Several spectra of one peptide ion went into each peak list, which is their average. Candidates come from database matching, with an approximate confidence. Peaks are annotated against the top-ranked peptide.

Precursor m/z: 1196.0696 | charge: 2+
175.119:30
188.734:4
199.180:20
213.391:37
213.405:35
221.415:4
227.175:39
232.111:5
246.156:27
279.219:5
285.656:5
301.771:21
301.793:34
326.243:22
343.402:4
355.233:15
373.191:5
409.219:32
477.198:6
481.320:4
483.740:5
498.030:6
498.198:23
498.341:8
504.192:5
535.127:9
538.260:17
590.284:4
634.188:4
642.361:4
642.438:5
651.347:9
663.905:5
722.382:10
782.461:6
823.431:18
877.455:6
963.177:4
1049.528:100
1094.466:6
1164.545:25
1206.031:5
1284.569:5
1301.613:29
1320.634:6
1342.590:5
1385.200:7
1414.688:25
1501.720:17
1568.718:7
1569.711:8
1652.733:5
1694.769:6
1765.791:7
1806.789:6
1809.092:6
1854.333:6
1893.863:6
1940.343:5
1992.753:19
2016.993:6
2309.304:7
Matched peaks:
| m/z | ion |
|---|---|
| 175.119 | y1 |
| 246.156 | y2 |
| 409.219 | y3 |
| 538.260 | y4 |
| 651.347 | y5 |
| 722.382 | y6 |
| 823.431 | y7 |
| 1049.528 | y9 |
| 1164.545 | y10 |
| 1301.613 | y11 |
| 1414.688 | y12 |
| 1501.720 | y13 |
| 1652.733 | y14 |
| 1806.789 | y16 |
| 227.175 | b2 |
| 326.243 | b3 |
| 642.361 | b6 |
| 1342.590 | b12 |
| 1568.718 | b14 |
| 1284.569 | y11-NH3 |
| 199.180 | a2 |
| 1569.711 | b14 13C |
Candidates: {"LLVVC(cam)GPC(triox)SIHDPETALEYAR": "99%"}
Modified residues: carbamidomethylation on C5 and trioxidation on C8; Elemental formula: C102H163N27O35S2; Calculated monoisotopic mass: 2390.1246 Da; Matched intensity: 56%; Backbone bonds with an ion: 17 of 20; Protein match: Phospho-2-dehydro-3-deoxyheptonate aldolase, Tyr-sensitive (aroF, P00888); Location: 55-75; Protein's organism: Escherichia coli

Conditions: Organism(s): Escherichia coli. Precursors were fragmented using HCD.